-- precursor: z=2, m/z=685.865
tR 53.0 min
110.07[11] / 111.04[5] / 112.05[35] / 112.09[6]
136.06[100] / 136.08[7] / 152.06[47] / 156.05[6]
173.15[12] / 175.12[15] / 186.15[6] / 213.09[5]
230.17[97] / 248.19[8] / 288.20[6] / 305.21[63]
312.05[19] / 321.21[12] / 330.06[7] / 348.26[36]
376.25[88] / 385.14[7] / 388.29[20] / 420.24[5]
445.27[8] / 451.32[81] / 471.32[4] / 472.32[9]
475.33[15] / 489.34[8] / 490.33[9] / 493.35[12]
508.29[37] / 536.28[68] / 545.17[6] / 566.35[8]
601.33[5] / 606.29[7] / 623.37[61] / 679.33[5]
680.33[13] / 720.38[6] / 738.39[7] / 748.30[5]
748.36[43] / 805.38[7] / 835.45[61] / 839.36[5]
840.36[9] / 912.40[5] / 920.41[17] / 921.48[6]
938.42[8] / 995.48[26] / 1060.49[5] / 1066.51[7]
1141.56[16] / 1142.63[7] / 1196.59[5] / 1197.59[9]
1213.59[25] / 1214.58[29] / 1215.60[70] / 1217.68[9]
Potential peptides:
  (+304.21)-AC(+57.02)PDGDK(+304.21), 0.99
Calculated mass: 1369.7157 Da | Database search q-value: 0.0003 | Protein's organism: Homo sapiens
Fragment assignments: tag ion (305.21) | a1 (348.26) | b1 (376.25) | PDGD internal (385.14) | y1 (451.32) | a2 (508.29) | b2 (536.28) | y2 (566.35) | y3 (623.37) | y4-H2O (720.38) | y4 (738.39) | b4 (748.36) | b5 (805.38) | y5 (835.45) | b6 (920.41) | y6 (995.48)

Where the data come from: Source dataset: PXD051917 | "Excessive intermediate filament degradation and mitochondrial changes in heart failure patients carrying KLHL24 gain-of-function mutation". The material is from Homo sapiens. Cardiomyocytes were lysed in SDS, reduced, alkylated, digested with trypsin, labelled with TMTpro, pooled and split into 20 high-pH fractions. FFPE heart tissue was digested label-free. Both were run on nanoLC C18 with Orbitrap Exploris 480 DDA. For digestion, trypsin was used. Which instrument and fragmentation? Orbitrap Exploris 480 and HCD.